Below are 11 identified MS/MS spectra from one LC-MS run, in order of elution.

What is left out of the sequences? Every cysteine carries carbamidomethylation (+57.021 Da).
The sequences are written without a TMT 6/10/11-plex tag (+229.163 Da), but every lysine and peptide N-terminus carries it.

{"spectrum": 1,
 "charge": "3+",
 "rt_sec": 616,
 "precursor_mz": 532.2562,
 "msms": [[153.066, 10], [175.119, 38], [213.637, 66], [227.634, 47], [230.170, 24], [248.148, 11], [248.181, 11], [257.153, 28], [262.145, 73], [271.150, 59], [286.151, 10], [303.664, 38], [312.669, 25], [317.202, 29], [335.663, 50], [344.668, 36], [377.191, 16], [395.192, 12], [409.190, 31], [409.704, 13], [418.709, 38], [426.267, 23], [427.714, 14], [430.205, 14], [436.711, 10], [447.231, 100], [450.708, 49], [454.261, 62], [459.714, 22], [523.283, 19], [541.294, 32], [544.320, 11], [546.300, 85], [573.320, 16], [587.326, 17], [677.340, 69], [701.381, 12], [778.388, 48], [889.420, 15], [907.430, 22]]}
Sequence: SHSM(+15.99)ETMVGSQR - near certain, 99%
Mods: oxidation on M4
Matched intensity: 73%
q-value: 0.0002
Assignments:
175.119	y1
227.634	b2 2+
230.170	intact tag
262.145	b3-H2O 2+
271.150	b3 2+
286.151	y2-NH3
317.202	b1
335.663	b4-H2O 2+
344.668	b4 2+
409.190	b5 2+
426.267	a2
430.205	y4-NH3
447.231	y4
450.708	b6-H2O 2+
454.261	b2
459.714	b6 2+
523.283	b3-H2O
541.294	b3
546.300	y5
677.340	y6
778.388	y7
889.420	y8-H2O
907.430	y8

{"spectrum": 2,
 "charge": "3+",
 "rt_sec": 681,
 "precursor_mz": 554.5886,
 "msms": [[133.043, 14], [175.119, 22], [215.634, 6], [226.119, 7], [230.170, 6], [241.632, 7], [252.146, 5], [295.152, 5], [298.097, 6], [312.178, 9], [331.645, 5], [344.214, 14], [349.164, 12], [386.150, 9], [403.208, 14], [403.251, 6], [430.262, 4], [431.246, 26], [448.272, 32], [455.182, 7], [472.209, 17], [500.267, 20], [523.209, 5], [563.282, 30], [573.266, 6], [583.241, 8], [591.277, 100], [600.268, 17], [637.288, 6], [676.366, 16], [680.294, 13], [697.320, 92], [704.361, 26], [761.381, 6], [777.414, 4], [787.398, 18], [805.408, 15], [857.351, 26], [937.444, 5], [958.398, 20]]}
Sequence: NSCITCPQCHR - near certain, 99%
Mods: only the fixed ones
Matched intensity: 84%
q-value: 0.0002
Assignments:
133.043	immonium C(cam)
175.119	y1
226.119	internal PQ
230.170	intact tag
295.152	y2-NH3
298.097	internal CH
312.178	y2
344.214	b1
349.164	y5 2+
386.150	internal CPQ
403.251	a2
431.246	b2
455.182	y3-NH3
472.209	y3
523.209	internal PQCH
563.282	a3
573.266	b3-H2O
583.241	y4-NH3
591.277	b3
600.268	y4
676.366	a4
680.294	y5-NH3
697.320	y5
704.361	b4
777.414	a5
787.398	b5-H2O
805.408	b5
857.351	y6
958.398	y7

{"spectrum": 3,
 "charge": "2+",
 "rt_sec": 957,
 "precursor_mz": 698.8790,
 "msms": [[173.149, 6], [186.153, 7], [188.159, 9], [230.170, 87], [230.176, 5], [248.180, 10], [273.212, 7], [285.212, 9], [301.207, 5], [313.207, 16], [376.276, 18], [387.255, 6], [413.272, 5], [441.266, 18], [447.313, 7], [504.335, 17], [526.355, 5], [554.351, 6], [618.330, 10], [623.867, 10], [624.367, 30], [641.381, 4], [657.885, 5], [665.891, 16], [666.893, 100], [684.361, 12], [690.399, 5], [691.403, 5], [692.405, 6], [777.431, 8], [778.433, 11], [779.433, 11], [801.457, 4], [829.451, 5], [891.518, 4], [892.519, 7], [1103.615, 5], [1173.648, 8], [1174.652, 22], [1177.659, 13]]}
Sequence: ASTEMSNAK - very likely, 90%
Mods: only the fixed ones
Matched intensity: 27%
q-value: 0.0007
Assignments:
230.170	intact tag
273.212	a1
301.207	b1
376.276	y1
447.313	y2
618.330	b4
779.433	y5

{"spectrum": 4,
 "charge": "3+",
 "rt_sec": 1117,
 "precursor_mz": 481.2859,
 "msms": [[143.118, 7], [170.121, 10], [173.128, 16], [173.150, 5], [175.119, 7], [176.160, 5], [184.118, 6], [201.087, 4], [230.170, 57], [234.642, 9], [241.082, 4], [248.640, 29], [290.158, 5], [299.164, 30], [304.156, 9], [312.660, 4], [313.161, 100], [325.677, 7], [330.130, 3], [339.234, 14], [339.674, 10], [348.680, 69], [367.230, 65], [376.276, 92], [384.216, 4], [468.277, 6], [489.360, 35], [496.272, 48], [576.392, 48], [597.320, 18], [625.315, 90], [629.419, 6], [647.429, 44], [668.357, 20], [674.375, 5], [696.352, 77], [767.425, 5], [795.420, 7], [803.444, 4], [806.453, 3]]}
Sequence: HEEAVASLK - near certain, 99%
Mods: only the fixed ones
Matched intensity: 88%
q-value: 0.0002
Assignments:
184.118	b1 2+
201.087	internal EA
230.170	intact tag
248.640	b2 2+
304.156	b3-H2O 2+
313.161	b3 2+
330.130	internal EEA
339.234	a1
339.674	b4-H2O 2+
348.680	b4 2+
367.230	b1
376.276	y1
468.277	a2
489.360	y2
496.272	b2
576.392	y3
597.320	a3
625.315	b3
629.419	y4-H2O
647.429	y4
668.357	a4
696.352	b4
767.425	a5
795.420	b5

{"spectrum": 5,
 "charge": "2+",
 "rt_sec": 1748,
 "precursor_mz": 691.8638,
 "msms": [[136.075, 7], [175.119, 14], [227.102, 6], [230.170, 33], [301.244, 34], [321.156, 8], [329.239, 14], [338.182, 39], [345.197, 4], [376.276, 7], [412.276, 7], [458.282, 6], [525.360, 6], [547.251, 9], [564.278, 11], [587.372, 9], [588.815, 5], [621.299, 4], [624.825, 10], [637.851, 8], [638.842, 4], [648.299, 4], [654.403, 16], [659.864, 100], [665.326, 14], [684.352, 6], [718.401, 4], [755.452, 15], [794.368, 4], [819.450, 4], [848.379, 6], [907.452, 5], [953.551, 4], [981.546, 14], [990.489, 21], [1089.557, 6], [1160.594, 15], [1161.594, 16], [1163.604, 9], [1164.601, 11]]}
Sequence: VM(+15.99)LETPEYR - near certain, 99%
Mods: oxidation on M2
Matched intensity: 74%
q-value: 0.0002
Assignments:
136.075	immonium Y
175.119	y1
230.170	intact tag
301.244	a1
321.156	y2-NH3
329.239	b1
338.182	y2
412.276	b2-CH4SO
525.360	b3-CH4SO
547.251	y4-NH3
564.278	y4
648.299	y5-NH3
654.403	b4-CH4SO
659.864	prec-CH4SO 2+
665.326	y5
718.401	b4
755.452	b5-CH4SO
794.368	y6
819.450	b5
907.452	y7
981.546	b7-CH4SO
990.489	y8-CH4SO

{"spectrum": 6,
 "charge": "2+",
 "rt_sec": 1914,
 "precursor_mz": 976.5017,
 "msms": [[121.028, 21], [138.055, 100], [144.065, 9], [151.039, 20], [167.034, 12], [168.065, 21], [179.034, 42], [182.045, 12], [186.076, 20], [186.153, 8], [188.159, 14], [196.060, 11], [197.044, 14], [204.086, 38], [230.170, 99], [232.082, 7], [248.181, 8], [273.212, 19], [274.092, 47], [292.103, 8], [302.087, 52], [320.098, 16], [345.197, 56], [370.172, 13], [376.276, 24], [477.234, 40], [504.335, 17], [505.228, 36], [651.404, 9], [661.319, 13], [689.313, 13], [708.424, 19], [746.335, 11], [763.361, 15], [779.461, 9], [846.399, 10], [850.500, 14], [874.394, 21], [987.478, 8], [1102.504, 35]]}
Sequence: DCPSGQLDAAGFQK - near certain, 99%
Mods: only the fixed ones
Matched intensity: 46%
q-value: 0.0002
Assignments:
230.170	intact tag
345.197	b1
370.172	internal PSGQ
376.276	y1
477.234	a2
504.335	y2
505.228	b2
651.404	y3
661.319	a4
689.313	b4
708.424	y4
746.335	b5
779.461	y5
846.399	a6
850.500	y6
874.394	b6
987.478	b7
1102.504	b8

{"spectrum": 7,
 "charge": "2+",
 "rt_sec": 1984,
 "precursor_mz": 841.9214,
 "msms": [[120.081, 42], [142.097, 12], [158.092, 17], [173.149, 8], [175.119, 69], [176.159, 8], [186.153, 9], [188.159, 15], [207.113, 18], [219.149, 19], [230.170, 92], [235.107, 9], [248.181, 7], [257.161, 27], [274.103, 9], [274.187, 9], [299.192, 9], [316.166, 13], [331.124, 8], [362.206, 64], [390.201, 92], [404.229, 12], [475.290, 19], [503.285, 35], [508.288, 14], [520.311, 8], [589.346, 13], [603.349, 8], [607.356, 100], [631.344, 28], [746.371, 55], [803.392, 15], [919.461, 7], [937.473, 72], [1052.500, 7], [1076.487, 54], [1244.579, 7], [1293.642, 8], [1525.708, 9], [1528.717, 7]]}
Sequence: CLQDGTGDVSFVR - near certain, 99%
Mods: only the fixed ones
Matched intensity: 88%
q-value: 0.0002
Assignments:
120.081	immonium F
158.092	y1-NH3
175.119	y1
207.113	internal SF-CO
230.170	intact tag
235.107	internal SF
257.161	y2-NH3
274.103	internal DGT
274.187	y2
331.124	internal DGTG
362.206	a1
390.201	b1
404.229	y3-NH3
475.290	a2
503.285	b2
508.288	y4
589.346	y5-H2O
603.349	a3
607.356	y5
631.344	b3
746.371	b4
803.392	b5
919.461	y9-H2O
937.473	y9
1052.500	y10
1076.487	b8
1244.579	b10-H2O
1293.642	y12

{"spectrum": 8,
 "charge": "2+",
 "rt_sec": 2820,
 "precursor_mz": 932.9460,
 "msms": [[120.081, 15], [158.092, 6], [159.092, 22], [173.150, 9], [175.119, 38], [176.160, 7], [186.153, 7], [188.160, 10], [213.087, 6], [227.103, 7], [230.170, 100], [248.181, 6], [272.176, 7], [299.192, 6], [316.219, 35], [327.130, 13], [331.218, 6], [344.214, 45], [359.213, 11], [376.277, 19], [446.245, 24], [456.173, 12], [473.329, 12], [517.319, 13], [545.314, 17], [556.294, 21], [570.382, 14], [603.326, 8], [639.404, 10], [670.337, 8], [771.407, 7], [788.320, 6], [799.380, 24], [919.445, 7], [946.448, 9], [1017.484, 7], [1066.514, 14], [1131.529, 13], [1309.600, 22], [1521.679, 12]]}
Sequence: NPDNEFANMWIER - near certain, 99%
Mods: only the fixed ones
Matched intensity: 69%
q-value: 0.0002
Assignments:
120.081	immonium F
158.092	y1-NH3
159.092	immonium W
175.119	y1
213.087	internal PD
230.170	intact tag
316.219	a1
327.130	internal PDN
344.214	b1
456.173	internal PDNE
556.294	b3
603.326	y4
670.337	b4
799.380	b5
919.445	y7
946.448	b6
1017.484	b7
1066.514	y8
1131.529	b8
1309.600	y10
1521.679	y12

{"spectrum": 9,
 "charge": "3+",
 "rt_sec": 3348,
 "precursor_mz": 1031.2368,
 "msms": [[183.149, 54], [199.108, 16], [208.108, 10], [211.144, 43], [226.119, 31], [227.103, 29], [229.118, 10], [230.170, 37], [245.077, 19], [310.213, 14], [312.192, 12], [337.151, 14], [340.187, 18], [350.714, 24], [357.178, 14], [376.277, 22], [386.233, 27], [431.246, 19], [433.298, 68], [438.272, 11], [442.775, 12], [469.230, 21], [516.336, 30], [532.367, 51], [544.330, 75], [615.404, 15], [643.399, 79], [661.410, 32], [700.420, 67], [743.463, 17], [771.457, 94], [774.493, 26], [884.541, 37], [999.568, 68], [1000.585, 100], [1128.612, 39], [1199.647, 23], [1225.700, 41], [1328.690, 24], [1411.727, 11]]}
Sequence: GSGLVGALDEAETPLVQPQPELEVGK - near certain, 99%
Mods: only the fixed ones
Matched intensity: 94%
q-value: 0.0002
Assignments:
183.149	internal PL-CO
199.108	internal TP
211.144	internal PL
226.119	internal QP
227.103	internal PE
229.118	internal LD
230.170	intact tag
245.077	internal DE
310.213	internal PLV
312.192	internal TPL
340.187	internal PEL
357.178	internal GALD
376.277	y1
431.246	b3
433.298	y2
438.272	internal PLVQ
469.230	internal PELE
516.336	a4
532.367	y3
544.330	b4
615.404	a5
643.399	b5
661.410	y4
700.420	b6
743.463	a7
771.457	b7
774.493	y5
884.541	b8
999.568	b9
1000.585	y7
1128.612	b10
1199.647	b11
1225.700	y9
1328.690	b12
1411.727	b13-H2O

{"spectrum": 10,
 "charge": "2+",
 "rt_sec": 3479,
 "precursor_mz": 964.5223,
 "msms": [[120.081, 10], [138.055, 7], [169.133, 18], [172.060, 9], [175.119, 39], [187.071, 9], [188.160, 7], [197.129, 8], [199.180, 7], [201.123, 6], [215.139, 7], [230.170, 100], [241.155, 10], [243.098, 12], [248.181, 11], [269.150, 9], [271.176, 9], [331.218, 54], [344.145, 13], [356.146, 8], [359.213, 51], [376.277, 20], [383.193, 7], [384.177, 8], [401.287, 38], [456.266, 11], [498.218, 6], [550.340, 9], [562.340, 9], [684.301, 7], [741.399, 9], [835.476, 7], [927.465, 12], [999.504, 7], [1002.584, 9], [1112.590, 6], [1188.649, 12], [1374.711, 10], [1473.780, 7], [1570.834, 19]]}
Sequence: EPVGEGEALLGMDLLR - very likely, 90%
Mods: only the fixed ones
Matched intensity: 53%
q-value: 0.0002
Assignments:
175.119	y1
230.170	intact tag
271.176	y2-NH3
331.218	a1
359.213	b1
383.193	internal PVGE
401.287	y3
456.266	b2
741.399	b5
927.465	b7

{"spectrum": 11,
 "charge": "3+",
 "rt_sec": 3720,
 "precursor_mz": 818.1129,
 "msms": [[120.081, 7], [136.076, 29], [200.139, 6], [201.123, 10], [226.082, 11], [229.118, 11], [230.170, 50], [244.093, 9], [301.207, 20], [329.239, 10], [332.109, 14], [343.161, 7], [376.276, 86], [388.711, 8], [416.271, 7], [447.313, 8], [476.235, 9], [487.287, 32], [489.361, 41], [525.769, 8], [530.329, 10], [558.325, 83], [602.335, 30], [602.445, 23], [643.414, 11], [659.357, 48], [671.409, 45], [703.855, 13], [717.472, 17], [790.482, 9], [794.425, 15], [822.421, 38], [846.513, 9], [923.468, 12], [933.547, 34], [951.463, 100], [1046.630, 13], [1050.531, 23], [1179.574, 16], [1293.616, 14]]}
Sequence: VSADGYEVENLISEDLIK - near certain, 99%
Mods: only the fixed ones
Matched intensity: 72%
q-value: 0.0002
Assignments:
136.076	immonium Y
201.123	internal IS
226.082	internal EN-H2O
229.118	internal EV
230.170	intact tag
244.093	internal EN
329.239	b1
332.109	internal SED
343.161	internal VEN
376.276	y1
416.271	b2
489.361	y2
602.335	b4
602.445	y3
659.357	b5
717.472	y4
794.425	a6
822.421	b6
846.513	y5
923.468	a7
933.547	y6
951.463	b7
1046.630	y7
1050.531	b8
1179.574	b9
1293.616	b10

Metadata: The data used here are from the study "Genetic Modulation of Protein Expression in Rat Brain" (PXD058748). The sample under study is from Rattus norvegicus. Conditions of this sample: material: whole brain. The protease here was trypsin. Instrument used: Orbitrap Fusion. Fragmentation used: HCD.